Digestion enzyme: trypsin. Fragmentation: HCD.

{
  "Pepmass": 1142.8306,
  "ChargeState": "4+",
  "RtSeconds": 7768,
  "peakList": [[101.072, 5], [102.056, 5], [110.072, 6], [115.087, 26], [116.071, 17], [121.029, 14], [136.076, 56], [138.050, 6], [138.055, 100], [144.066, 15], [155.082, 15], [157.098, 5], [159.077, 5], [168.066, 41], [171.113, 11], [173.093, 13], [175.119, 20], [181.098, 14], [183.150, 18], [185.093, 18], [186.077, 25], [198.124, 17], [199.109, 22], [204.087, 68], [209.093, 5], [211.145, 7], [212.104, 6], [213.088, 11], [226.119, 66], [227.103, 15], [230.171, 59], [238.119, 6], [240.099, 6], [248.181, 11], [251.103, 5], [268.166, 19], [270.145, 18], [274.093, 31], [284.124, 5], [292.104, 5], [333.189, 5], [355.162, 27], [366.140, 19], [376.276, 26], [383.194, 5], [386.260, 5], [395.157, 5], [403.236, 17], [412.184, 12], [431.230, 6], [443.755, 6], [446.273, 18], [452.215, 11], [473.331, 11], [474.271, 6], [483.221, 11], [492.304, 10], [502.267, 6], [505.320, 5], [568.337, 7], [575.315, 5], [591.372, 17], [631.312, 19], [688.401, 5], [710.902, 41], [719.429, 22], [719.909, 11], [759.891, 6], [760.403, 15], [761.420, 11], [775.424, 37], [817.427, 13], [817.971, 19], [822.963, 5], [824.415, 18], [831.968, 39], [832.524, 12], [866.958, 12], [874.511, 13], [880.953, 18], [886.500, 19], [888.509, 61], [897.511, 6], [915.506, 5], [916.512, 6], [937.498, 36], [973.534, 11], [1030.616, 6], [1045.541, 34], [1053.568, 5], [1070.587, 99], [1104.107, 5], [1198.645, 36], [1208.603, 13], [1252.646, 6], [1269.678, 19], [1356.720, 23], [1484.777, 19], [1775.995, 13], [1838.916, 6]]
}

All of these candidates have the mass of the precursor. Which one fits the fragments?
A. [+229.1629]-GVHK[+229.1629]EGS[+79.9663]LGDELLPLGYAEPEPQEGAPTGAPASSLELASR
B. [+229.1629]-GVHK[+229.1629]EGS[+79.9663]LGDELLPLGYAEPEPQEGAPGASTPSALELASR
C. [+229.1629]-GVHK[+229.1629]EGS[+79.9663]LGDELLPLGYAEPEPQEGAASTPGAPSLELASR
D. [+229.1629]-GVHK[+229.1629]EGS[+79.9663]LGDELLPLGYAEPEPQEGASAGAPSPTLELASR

Candidate D. Number of matched b and y ions: 16 for A, 15 for B, 17 for C and 21 for D.

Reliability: confident, 99%
What each peak is: 175.119: y1, 333.189: y3, 446.273: y4, 575.315: y5, 688.401: y6, 886.500: y8, 443.755: y8^2, 973.534: y9, 1070.587: y10, 1198.645: y12, 1269.678: y13, 1356.720: y14, 1484.777: y16, 1838.916: y19, 386.260: b2, 505.320: b5^2, 759.891: b10^2, 824.415: b11^2, 880.953: b12^2, 937.498: b13^2, 1252.646: b19^2, 1053.568: y10-NH3, 568.337: b7-H3PO4^2, 710.902: b10-H3PO4^2, 775.424: b11-H3PO4^2, 831.968: b12-H3PO4^2, 1775.995: b13-H3PO4, 888.509: b13-H3PO4^2, 226.119: int GAP, 268.166: int PLG, 355.162: int EPQ, 383.194: int PSPT, 412.184: int PQEG, 431.230: int PLGY, 452.215: int PEPQ, 483.221: int PQEGA, 502.267: int PLGYA, 631.312: int PLGYAE, 101.072: imm Q, 102.056: imm E, 110.072: imm H, 136.076: imm Y, 230.171: whole tag